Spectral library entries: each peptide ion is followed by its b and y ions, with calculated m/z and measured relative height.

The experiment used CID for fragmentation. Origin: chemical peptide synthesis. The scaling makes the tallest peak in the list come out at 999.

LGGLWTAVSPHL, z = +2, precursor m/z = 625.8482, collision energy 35
228.134 107 b_3
269.161 491 y_2
312.179 5 y_6 2+
341.218 129 b_4
366.214 269 y_3
453.246 999 y_4
455.743 45 y_8 2+
512.285 118 y_9 2+
527.298 357 b_5
552.314 384 y_5
560.301 308 b_11 2+
569.306 84 y_11 2+
628.345 4 b_6
699.382 163 b_7
724.399 720 y_7
798.451 752 b_8
885.483 114 b_9
910.478 727 y_8
982.536 28 b_10
1023.562 119 y_9
1080.584 38 y_10
1119.595 14 b_11
1137.605 26 y_11

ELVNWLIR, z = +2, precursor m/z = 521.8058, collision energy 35
175.119 150 y_1
243.134 127 b_2
288.203 735 y_2
294.187 18 y_4 2+
342.202 59 b_3
351.208 67 y_5 2+
400.742 131 y_6 2+
401.287 999 y_3
456.245 33 b_4
457.285 22 y_7 2+
587.366 437 y_4
642.325 38 b_5
701.409 622 y_5
755.409 83 b_6
800.478 257 y_6
868.493 37 b_7
913.562 5 y_7

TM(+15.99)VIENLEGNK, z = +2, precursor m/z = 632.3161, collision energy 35
249.090 296 b_2
261.156 15 y_2
318.177 134 y_3
348.159 412 b_3
402.198 4 y_7 2+
447.220 167 y_4
461.243 212 b_4
508.275 37 y_9 2+
560.304 61 y_5
581.792 60 y_10 2+
590.285 134 b_5
674.347 260 y_6
704.328 45 b_6
803.389 655 y_7
817.412 92 b_7
916.473 734 y_8
946.455 128 b_8
1003.477 20 b_9
1015.542 999 y_9
1117.519 55 b_10
1162.577 1 y_10

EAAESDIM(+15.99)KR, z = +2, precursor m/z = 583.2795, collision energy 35
175.119 61 y_1
201.087 253 b_2
272.124 66 b_3
303.214 95 y_2
339.684 9 y_5 2+
383.200 476 y_6 2+
401.167 73 b_4
447.721 252 y_7 2+
450.249 158 y_3
483.240 999 y_8 2+
488.199 25 b_5
496.224 3 b_9 2+
518.758 448 y_9 2+
563.333 466 y_4
603.226 68 b_6
678.360 287 y_5
716.310 38 b_7
765.392 946 y_6
863.345 19 b_8
894.435 282 y_7
965.472 170 y_8
991.440 35 b_9
1036.509 2 y_9

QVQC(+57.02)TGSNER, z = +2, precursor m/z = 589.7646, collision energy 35
175.119 37 y_1
228.134 36 b_2
304.162 179 y_2
332.156 30 y_6 2+
356.193 163 b_3
418.204 146 y_3
476.201 396 y_8 2+
505.237 154 y_4
516.224 40 b_4
525.735 184 y_9 2+
562.258 999 y_5
617.271 73 b_5
663.306 294 y_6
674.293 38 b_6
823.336 325 y_7
875.368 27 b_8
951.395 292 y_8
1004.410 73 b_9
1050.463 40 y_9

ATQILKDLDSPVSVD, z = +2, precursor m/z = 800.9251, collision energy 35
233.113 13 y_2
301.151 22 b_3
320.145 121 y_3
414.235 113 b_4
419.214 9 y_4
442.266 43 b_8 2+
516.266 790 y_5
527.319 176 b_5
543.295 48 b_10 2+
591.822 70 b_11 2+
594.311 26 y_11 2+
603.298 533 y_6
641.356 377 b_12 2+
655.414 126 b_6
684.872 497 b_13 2+
714.883 101 y_13 2+
718.325 194 y_7
734.406 612 b_14 2+
765.406 104 y_14 2+
770.441 222 b_7
831.409 35 y_8
883.525 353 b_8
946.436 119 y_9
998.552 707 b_9
1074.531 144 y_10
1085.584 999 b_10
1182.636 20 b_11
1187.615 84 y_11
1281.705 470 b_12
1300.699 49 y_12
1368.737 109 b_13
1428.758 6 y_13
1467.805 3 b_14

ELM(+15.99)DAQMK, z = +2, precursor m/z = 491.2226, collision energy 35
147.113 219 y_1
239.128 10 y_4 2+
243.134 131 b_2
278.153 809 y_2
296.642 6 y_5 2+
370.159 786 y_6 2+
390.169 125 b_3
406.212 999 y_3
477.249 481 y_4
505.196 17 b_4
592.276 999 y_5
704.292 39 b_6
739.311 293 y_6
835.332 187 b_7
852.395 30 y_7